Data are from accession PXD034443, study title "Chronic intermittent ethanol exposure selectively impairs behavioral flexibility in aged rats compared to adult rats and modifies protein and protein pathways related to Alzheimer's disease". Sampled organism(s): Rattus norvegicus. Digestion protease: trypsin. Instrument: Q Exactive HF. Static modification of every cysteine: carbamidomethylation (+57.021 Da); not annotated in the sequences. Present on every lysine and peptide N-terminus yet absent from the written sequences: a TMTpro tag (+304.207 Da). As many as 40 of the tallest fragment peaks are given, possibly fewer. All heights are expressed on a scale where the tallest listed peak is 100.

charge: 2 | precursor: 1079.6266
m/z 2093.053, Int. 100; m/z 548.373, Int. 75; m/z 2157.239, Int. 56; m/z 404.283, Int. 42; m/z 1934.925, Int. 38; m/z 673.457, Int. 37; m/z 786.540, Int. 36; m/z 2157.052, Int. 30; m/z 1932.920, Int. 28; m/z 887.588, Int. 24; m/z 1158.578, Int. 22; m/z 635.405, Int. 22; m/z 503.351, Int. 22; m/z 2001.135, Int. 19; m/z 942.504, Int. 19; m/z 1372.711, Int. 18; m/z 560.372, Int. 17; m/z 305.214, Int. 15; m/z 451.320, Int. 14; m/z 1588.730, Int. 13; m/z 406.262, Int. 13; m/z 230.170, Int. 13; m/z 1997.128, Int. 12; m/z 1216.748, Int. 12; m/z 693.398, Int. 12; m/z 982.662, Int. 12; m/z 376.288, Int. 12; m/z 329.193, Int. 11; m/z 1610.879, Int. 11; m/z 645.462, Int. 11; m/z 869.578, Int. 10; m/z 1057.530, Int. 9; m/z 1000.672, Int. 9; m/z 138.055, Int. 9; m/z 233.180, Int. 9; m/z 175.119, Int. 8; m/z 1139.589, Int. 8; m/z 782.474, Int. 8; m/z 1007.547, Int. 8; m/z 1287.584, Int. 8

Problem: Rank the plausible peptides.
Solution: VVGLITITDCFSPK - 0.99

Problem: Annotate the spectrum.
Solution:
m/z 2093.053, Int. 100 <?>; m/z 548.373, Int. 75 <y2>; m/z 2157.239, Int. 56 <?>; m/z 404.283, Int. 42 <b1>; m/z 1934.925, Int. 38 <?>; m/z 673.457, Int. 37 <b4>; m/z 786.540, Int. 36 <b5>; m/z 2157.052, Int. 30 <?>; m/z 1932.920, Int. 28 <?>; m/z 887.588, Int. 24 <b6>; m/z 1158.578, Int. 22 <y7>; m/z 635.405, Int. 22 <y3>; m/z 503.351, Int. 22 <b2>; m/z 2001.135, Int. 19 <?>; m/z 942.504, Int. 19 <y5>; m/z 1372.711, Int. 18 <y9>; m/z 560.372, Int. 17 <b3>; m/z 305.214, Int. 15 <cleaved tag>; m/z 451.320, Int. 14 <y1>; m/z 1588.730, Int. 13 <?>; m/z 406.262, Int. 13 <?>; m/z 230.170, Int. 13 <?>; m/z 1997.128, Int. 12 <?>; m/z 1216.748, Int. 12 <b9>; m/z 693.398, Int. 12 <?>; m/z 982.662, Int. 12 <b7-H2O>; m/z 376.288, Int. 12 <a1>; m/z 329.193, Int. 11 <?>; m/z 1610.879, Int. 11 <b12>; m/z 645.462, Int. 11 <a4>; m/z 869.578, Int. 10 <b6-H2O>; m/z 1057.530, Int. 9 <y6>; m/z 1000.672, Int. 9 <b7>; m/z 138.055, Int. 9 <?>; m/z 233.180, Int. 9 <?>; m/z 175.119, Int. 8 <?>; m/z 1139.589, Int. 8 <?>; m/z 782.474, Int. 8 <y4>; m/z 1007.547, Int. 8 <?>; m/z 1287.584, Int. 8 <?>

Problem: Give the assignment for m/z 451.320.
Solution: The identity of the m/z 451.320 peak is y1: the last residue (K), charge 1+.

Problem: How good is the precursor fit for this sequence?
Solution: Error +1.0 ppm vs. calculated m/z 1079.6255.

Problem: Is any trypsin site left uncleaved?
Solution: There are none.